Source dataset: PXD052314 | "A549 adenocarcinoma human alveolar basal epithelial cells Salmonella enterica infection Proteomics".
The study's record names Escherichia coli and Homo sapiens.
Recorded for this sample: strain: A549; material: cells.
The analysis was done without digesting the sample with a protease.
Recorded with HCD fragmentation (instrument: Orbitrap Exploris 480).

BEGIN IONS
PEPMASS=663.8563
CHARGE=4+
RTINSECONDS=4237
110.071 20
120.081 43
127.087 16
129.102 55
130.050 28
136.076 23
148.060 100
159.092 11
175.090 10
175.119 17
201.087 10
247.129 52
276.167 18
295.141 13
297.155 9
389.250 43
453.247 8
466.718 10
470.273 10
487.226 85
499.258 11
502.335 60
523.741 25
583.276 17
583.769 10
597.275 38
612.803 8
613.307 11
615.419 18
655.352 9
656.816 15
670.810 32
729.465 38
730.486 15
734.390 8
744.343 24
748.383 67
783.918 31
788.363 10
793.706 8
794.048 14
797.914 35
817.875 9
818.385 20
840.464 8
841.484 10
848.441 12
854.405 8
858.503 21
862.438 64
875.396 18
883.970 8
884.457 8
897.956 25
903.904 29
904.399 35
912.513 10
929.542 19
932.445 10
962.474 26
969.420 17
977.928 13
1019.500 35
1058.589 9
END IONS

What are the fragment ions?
[(175.119, "y_1 +R"), (276.167, "y_2 +T"), (389.250, "y_3 +L"), (502.335, "y_4 +L"), (615.419, "y_5 +L"), (729.465, "y_6 +N"), (858.503, "y_7 +E"), (929.542, "y_8 +A"), (1058.589, "y_9 +E"), (612.803, "b_9(2+)"), (748.383, "b_12(2+) +ITG"), (499.258, "b_12(3+)"), (797.914, "b_13(2+) +V"), (862.438, "b_14(2+) +E"), (897.956, "b_15(2+) +A"), (962.474, "b_16(2+) +E"), (1019.500, "b_17(2+) +N"), (841.484, "y_7-17"), (912.513, "y_8-17"), (201.087, "EA internal"), (110.071, "immonium H"), (120.081, "immonium F"), (159.092, "immonium W"), (613.307, "b_9(2+) M+1")]

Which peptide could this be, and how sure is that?
[Acetyl]-TSRRWFHPNITGVEAENLLLTR [very high]

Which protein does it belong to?
Tyrosine-protein phosphatase non-receptor type 11 (PTPN11, Q06124, Homo sapiens), residues 2 to 23.

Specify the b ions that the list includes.
b9, b12, b13, b14, b15, b16 and b17.

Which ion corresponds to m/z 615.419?
m/z 615.419, ion y_5, the last 5 residues (LLLTR), charge 1+.

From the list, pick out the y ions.
y1, y2, y3, y4, y5, y6, y7, y8 and y9.